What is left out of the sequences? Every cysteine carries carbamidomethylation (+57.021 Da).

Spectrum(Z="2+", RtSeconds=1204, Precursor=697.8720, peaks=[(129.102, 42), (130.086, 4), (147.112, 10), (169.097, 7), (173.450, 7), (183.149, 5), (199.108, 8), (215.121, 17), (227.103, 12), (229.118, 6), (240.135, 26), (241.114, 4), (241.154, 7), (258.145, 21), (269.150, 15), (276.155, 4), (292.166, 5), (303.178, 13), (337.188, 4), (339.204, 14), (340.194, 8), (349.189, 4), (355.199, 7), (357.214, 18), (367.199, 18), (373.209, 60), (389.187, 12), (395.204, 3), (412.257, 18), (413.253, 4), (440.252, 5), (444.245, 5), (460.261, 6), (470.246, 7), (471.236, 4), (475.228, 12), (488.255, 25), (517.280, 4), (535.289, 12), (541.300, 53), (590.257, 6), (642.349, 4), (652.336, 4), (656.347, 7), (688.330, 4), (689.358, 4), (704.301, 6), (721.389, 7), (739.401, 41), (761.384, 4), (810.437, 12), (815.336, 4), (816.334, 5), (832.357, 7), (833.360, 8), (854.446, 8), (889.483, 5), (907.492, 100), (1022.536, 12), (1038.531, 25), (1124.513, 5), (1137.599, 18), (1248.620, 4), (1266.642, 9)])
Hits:
1) KEVMPAPTPAPEK (confidence 99%)
Chemical formula: C62H103N15O19S
Monoisotopic mass: 1393.7275 Da
Precursor mass error: +1.4 ppm
Share of listed intensity explained: 75%
Backbone bonds with an ion: 12 of 12
Species: Fusobacterium nucleatum
Neutral mass: 1393.729 Da
Labelled peaks: [(129.102, "y1-H2O"), (130.086, "y1-NH3"), (147.112, "y1"), (169.097, "int PA"), (199.108, "int PT"), (227.103, "int PE"), (229.118, "int EV"), (240.135, "b2-H2O"), (258.145, "b2"), (276.155, "y2"), (339.204, "b3-H2O"), (355.199, "y3-H2O"), (357.214, "b3"), (367.199, "int PAPT"), (373.209, "y3"), (444.245, "y4"), (460.261, "a4"), (470.246, "b4-H2O"), (488.255, "b4"), (535.289, "int PAPTPA"), (541.300, "y5"), (642.349, "y6"), (656.347, "b6"), (689.358, "parent-NH3++"), (721.389, "y7-H2O"), (739.401, "y7"), (810.437, "y8"), (854.446, "b8"), (889.483, "y9-H2O"), (907.492, "y9"), (1022.536, "b10"), (1038.531, "y10"), (1137.599, "y11"), (1266.642, "y12")]

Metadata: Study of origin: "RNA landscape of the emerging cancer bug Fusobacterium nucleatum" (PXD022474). The specimen is from Fusobacterium nucleatum subsp. nucleatum ATCC 23726. Recorded for this sample: strain: ATCC 23726. The proteins had been digested by trypsin. Precursors were fragmented using HCD; instrument: Orbitrap Fusion.